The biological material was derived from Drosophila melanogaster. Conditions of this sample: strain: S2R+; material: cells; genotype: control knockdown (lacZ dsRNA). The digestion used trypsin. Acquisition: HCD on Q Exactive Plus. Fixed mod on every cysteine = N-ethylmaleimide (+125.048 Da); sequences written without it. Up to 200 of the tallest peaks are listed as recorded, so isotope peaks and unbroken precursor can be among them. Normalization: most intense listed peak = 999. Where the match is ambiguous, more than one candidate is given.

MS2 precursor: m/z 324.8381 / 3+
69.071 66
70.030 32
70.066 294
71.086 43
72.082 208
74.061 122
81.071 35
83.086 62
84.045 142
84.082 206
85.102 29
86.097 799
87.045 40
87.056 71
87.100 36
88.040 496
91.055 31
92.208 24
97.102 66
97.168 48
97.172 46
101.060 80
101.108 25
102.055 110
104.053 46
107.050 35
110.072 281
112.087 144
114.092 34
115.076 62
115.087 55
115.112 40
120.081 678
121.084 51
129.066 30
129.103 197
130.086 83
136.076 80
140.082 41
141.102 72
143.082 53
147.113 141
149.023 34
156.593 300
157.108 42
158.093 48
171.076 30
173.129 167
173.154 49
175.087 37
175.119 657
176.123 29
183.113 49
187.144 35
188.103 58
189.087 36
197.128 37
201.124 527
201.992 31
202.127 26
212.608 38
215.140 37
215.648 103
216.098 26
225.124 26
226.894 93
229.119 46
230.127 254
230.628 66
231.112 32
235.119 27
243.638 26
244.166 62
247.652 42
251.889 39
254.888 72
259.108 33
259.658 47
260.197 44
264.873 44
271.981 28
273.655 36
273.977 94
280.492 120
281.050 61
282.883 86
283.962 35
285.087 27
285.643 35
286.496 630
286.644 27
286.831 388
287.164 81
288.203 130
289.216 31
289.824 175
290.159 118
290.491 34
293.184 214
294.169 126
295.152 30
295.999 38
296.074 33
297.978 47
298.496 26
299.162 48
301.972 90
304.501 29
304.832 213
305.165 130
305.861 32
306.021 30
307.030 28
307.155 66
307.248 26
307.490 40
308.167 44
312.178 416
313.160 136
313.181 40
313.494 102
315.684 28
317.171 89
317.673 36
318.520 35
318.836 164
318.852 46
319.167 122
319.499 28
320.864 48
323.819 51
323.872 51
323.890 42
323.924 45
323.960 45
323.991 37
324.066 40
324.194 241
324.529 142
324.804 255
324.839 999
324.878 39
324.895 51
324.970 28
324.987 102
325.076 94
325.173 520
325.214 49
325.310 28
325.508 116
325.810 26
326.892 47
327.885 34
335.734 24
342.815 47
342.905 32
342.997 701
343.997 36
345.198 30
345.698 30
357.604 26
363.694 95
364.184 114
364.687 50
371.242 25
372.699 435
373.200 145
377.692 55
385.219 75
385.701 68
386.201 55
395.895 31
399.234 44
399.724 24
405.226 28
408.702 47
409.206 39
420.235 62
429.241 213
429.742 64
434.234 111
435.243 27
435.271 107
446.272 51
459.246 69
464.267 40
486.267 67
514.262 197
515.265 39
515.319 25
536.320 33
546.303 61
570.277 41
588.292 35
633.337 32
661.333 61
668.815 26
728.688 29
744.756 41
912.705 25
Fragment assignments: 324.839 [precursor^3] | 86.097 [imm. L/I] | 120.081 [imm. F] | 175.119 [y1] | 286.496 [y6^3] | 201.124 [a2] | 88.040 [a1] | 372.699 [y5^2] | 312.178 [y2] | 286.831 [y6^3 13C] | 156.593 [y2^2] | 110.072 [imm. H] | 230.127 [y3^2] | 429.241 [y6^2] | 514.262 [b4] | 318.836 [precursor-18^3] | 373.200 [y5^2 13C] | 112.087 [imm. R-17] | 84.045 [imm. E-18] | 294.169 [y2-18] | 319.167 [precursor-18^3 13C] | 364.184 [y5-17^2] | 102.055 [imm. E] | 363.694 [y5-18^2] | 287.164 [y6^3 13C2] | 385.219 [b3] | 459.246 [y3] | 486.267 [a4] | 230.628 [y3^2 13C] | 429.742 [y6^2 13C] | 420.235 [y6-18^2] | 546.303 [int LREF] | 661.333 [b5] | 121.084 [imm. F 13C] | 364.687 [y5-17^2 13C] | 158.093 [y1-17] | 229.119 [b2] | 399.234 [int LRE] | 157.108 [y1-18] | 570.277 [y4-18] | 313.181 [y2 13C] | 515.265 [b4 13C] | 87.100 [imm. L/I 13C] | 588.292 [y4] | 285.643 [y4-18^2] | 633.337 [a5] | 295.152 [y2-17] | 176.123 [y1 13C] | 319.499 [precursor-18^3 13C2] | 202.127 [a2 13C]
Call: DLREFHR
Conf.: 0.99
Next best: n/a
Mods: none
Monoisotopic mass: 971.4937 Da
Error: -1.3 ppm
Matched intensity: 48%
Species: Drosophila melanogaster
Observed mass: 971.492 Da